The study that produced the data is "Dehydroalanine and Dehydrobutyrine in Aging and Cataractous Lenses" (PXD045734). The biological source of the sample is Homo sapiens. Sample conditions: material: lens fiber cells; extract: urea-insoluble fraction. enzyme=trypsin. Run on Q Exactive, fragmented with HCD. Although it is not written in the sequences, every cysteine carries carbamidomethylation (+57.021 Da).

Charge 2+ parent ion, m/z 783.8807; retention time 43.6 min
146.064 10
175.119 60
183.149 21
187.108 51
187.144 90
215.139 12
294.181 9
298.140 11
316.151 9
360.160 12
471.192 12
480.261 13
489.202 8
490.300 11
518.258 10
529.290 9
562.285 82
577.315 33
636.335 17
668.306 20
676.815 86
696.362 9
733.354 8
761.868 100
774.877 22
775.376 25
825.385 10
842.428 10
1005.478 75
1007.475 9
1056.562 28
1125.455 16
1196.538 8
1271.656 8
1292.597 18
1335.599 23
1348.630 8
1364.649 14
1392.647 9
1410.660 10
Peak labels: 175.12 y1; 187.14 a2; 215.14 b2; 294.18 b3-H2O; 562.29 b5; 668.31 y11-NH3++; 676.82 y11++; 733.35 b7; 774.88 precursor-H2O++; 775.38 precursor-NH3++; 1005.48 y8; 1125.46 y9-NH3; 1335.60 y11-NH3; 1364.65 a12; 1392.65 b12
Peptide call: TIPIDGNFFTYTR with a sodium ion in place of a proton (+21.982 Da) (unlocalised) 35%
Measured neutral mass: 1565.747 Da